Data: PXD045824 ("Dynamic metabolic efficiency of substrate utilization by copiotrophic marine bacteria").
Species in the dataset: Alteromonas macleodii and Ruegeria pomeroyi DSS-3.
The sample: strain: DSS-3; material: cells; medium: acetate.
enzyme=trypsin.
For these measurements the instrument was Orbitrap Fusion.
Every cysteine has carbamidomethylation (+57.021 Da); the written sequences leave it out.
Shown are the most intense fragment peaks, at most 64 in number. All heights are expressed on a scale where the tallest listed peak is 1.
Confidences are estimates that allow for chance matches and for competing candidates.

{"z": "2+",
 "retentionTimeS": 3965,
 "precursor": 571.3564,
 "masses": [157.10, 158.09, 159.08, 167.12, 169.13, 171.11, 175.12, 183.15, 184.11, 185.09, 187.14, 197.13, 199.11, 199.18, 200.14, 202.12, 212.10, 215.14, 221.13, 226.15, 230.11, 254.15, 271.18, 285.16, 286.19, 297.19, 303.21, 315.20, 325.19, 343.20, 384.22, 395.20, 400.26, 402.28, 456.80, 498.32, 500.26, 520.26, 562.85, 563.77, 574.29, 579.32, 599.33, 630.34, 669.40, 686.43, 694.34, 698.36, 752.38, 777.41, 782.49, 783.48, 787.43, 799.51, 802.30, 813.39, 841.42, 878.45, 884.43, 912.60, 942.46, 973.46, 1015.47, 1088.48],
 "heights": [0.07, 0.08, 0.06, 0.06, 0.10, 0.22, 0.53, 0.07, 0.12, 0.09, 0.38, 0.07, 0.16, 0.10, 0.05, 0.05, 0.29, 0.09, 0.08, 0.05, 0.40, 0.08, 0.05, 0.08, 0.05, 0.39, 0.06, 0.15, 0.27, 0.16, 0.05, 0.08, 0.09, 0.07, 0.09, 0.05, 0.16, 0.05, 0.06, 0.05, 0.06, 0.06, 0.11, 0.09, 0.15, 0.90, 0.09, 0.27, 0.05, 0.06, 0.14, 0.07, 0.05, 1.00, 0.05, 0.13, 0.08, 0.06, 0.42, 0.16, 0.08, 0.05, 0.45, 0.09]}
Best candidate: AGTIINGLVKR (secure, 99%)
Chemical formula: C50H92N16O14 | Theoretical neutral mass: 1140.6979 Da | Precursor mass error: +0.3 ppm | Bond coverage: 6 of 10 | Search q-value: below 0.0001 | From protein: Transcription termination/antitermination protein NusA (nusA, Q5LWL2) | Protein positions: 142-152
Fragment assignments:
- y1, 175.12
- y2, 303.21
- y3, 402.28
- y6, 686.43
- y7, 799.51
- y7^2, 400.26
- y8, 912.60
- y8^2, 456.80
- b3, 230.11
- b4, 343.20
- y1-NH3, 158.09
- y2-NH3, 286.19
- y6-NH3, 669.40
- y7-NH3, 782.49
- y9-H2O^2, 498.32
- b3-H2O, 212.10
- b4-H2O, 325.19
- a3, 202.12
- a4, 315.20
- prec-NH3^2, 562.85
- internal GT, 159.08
- internal GL, 171.11
- internal TI-CO, 187.14
- internal TI-H2O, 197.13
- internal TI, 215.14
- internal ING, 285.16
- internal NGLV, 384.22
Likely interfering peptide: TPTFDAIM[Oxidation]TK/2 at m/z 570.79, with b2 199.11, y3 395.20, y5 579.32, y6 694.34, y8 942.46